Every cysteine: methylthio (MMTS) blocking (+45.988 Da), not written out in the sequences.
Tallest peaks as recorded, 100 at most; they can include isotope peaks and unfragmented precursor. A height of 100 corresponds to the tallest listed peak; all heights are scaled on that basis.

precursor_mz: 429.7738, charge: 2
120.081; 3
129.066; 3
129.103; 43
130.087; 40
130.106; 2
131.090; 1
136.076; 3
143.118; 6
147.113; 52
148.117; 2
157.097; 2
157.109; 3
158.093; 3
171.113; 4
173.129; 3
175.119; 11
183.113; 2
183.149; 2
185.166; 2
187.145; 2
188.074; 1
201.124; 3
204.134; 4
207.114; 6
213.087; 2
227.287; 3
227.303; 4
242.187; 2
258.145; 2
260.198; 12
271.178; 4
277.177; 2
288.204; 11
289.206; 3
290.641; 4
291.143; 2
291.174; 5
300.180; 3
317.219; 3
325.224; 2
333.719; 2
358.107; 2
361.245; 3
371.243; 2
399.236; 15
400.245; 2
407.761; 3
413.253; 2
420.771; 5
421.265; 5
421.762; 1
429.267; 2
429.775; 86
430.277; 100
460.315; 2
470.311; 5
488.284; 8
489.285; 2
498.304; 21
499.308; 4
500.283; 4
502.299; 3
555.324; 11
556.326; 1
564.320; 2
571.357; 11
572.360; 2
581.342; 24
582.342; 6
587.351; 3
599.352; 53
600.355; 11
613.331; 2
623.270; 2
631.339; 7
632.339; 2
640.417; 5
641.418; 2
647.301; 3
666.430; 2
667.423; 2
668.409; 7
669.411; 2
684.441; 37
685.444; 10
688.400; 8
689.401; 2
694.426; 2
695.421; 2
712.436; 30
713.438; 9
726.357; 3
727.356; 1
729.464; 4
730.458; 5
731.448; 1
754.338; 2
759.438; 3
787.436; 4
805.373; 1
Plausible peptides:
- RIEVTLK [highly likely, 90%]
Monoisotopic mass: 857.5335 Da; Mass error: -0.5 ppm; Matched intensity: 62%; Neutral mass: 857.533 Da
Peaks accounted for:
  129.103 y1-H2O
  130.087 y1-NH3
  130.106 y1-H2O M+1
  131.090 y1-NH3 M+1
  147.113 y1
  148.117 y1 M+1
  173.129 int. VT-CO
  183.113 int. VT-H2O
  201.124 int. VT
  242.187 y2-H2O
  260.198 y2
  291.174 b5-H2O^2
  300.180 b5^2
  361.245 y3
  371.243 a3
  399.236 b3
  420.771 precursor-H2O^2
  421.265 precursor-NH3^2
  421.762 precursor-NH3^2 M+1
  429.775 precursor^2
  460.315 y4
  470.311 a4
  498.304 b4
  499.308 b4 M+1
  571.357 a5
  572.360 a5 M+1
  581.342 b5-H2O
  582.342 b5-H2O M+1
  599.352 b5
  600.355 b5 M+1
  684.441 a6
  685.444 a6 M+1
  694.426 b6-H2O
  712.436 b6
  713.438 b6 M+1

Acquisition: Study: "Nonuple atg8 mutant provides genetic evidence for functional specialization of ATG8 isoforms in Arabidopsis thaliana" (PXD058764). In terms of species, the sample is from Arabidopsis thaliana. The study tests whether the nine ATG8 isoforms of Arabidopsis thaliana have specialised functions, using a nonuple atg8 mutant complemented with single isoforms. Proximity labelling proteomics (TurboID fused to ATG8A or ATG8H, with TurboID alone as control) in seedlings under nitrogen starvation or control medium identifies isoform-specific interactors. Experimental condition: strain: Col-0; material: seedlings, 7-day-old; extract: streptavidin pull-down of biotinylated proteins, on-bead trypsin digest. Digestion: trypsin. MS2 spectra: HCD, acquired on Orbitrap Exploris 480.